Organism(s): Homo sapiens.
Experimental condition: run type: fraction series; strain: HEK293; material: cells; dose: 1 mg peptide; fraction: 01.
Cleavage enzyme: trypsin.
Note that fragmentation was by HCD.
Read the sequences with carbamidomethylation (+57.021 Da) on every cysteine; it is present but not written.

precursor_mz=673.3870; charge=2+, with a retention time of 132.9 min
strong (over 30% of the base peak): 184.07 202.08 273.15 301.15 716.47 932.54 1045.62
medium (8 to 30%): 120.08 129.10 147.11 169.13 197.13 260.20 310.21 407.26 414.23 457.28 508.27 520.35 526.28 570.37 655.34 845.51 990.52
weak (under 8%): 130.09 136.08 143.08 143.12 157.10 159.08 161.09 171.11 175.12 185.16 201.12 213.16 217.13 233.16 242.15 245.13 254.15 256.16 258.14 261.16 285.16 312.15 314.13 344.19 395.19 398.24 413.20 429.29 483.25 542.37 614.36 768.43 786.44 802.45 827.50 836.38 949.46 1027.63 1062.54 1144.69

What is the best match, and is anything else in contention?
(+43.01)-SAVLSEPVLFLK
Estimated confidence: 0.99
Alternatives: none found

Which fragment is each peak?
147.11	y1 +K
260.20	y2 +L
407.26	y3 +F
520.35	y4 +L
716.47	y6 +PV
845.51	y7 +E
932.54	y8 +S
1045.62	y9 +L
1144.69	y10 +V
202.08	b2 +(+43.01)-SA
301.15	b3 +V
414.23	b4 +L
129.10	y1-H2O
130.09	y1-NH3
827.50	y7-H2O
184.07	b2-H2O
483.25	b5-H2O
273.15	a3
143.12	internal AV-CO
169.13	internal PV-CO
171.11	internal AV
185.16	internal VL-CO
197.13	internal PV
201.12	internal LS
213.16	internal VL
233.16	internal LF-CO
261.16	internal LF
310.21	internal PVL
314.13	internal SEP
413.20	internal SEPV
457.28	internal PVLF
570.37	internal PVLFL
120.08	imm. F

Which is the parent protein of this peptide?
Oxaloacetate tautomerase FAHD1, mitochondrial (FAHD1, Q6P587), residues 33 to 44.